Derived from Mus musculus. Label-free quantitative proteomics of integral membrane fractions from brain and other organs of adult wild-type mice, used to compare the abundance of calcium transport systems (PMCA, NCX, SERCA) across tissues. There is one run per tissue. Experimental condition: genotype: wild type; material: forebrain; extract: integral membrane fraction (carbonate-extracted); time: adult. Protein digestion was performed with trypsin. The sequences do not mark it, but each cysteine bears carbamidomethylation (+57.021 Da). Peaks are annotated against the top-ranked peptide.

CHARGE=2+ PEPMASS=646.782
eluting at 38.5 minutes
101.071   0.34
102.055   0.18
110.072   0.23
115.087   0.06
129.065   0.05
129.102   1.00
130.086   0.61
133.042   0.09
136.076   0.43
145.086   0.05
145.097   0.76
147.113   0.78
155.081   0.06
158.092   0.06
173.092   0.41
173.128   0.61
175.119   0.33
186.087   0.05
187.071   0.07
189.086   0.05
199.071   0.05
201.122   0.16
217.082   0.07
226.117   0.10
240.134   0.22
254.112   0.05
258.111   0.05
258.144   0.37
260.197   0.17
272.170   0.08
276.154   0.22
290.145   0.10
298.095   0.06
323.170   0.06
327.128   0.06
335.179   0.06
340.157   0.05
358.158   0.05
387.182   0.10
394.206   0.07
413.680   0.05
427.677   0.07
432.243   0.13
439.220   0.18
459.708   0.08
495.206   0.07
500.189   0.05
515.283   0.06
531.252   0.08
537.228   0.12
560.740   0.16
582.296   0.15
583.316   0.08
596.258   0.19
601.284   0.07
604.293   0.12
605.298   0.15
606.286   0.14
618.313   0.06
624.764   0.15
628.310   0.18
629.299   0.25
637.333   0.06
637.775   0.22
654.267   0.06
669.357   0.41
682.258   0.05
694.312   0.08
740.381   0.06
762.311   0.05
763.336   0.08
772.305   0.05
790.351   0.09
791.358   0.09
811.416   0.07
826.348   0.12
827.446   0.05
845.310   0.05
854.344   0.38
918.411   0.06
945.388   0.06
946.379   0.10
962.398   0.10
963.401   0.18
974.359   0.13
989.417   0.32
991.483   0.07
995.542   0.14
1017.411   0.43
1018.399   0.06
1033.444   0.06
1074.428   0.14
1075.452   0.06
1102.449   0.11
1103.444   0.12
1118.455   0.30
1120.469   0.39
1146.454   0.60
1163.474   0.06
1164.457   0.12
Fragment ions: y1 +K 147.113, y2 +E 276.154, y3 +Y 439.220, y5 +YC 762.311, y6 +R 918.411, y6^2 459.708, y7 +D 1033.444, y8 +S 1120.469, y8^2 560.740, y9^2 +A 596.258, b2 +TA 173.092, b5 +SDR 531.252, b6 +Y 694.312, b7 +C 854.344, b7^2 427.677, b8 +Y 1017.411, b9 +E 1146.454, y1-H2O 129.102, y1-NH3 130.086, y2-H2O 258.144, y8-H2O 1102.449, y8-NH3 1103.444, b2-H2O 155.081, a2 145.097, a7 826.348, a8 989.417, a9 1118.455, parent-H2O^2 637.775, Imm-E 102.055, Imm-C(cam) 133.042, Imm-Y 136.076
Likeliest peptide: TASDRYCYEK (secure)
Modifications: only the fixed ones
Matched intensity: 54%
Bond coverage: 9 of 9
Taxon: Mus musculus
Precursor neutral mass: 1291.549 Da